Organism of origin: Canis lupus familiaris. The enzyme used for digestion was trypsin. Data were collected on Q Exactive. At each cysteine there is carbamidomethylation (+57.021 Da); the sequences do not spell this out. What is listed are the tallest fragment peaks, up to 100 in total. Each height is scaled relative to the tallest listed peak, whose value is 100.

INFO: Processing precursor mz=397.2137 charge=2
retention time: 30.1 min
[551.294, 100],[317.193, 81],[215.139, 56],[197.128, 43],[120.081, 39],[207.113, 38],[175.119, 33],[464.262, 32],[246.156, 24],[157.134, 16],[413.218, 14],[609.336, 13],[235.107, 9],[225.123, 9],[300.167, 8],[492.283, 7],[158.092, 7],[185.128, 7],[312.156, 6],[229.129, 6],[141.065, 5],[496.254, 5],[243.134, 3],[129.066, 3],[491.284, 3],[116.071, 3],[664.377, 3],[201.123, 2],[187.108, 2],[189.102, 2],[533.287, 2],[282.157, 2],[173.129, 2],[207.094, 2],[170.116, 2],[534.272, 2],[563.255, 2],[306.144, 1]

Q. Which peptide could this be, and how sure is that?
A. ELSFAAR
Estimated probability: 99%
Other contenders: nothing close

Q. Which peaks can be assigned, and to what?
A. 175.119: y1+, 246.156: y2+, 317.193: y3+, 464.262: y4+, 551.294: y5+, 664.377: y6+, 243.134: b2+, 158.092: y1-NH3+, 229.129: y2-NH3+, 300.167: y3-NH3+, 533.287: y5-H2O+, 534.272: y5-NH3+, 225.123: b2-H2O+, 312.156: b3-H2O+, 215.139: a2+, 173.129: LS-CO internal, 201.123: LS internal, 207.113: SF-CO internal, 235.107: SF internal, 306.144: SFA internal, 120.081: F immonium

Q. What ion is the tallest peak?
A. Peak at m/z 551.294, assigned y5+: the last 5 residues (SFAAR), charge 1+.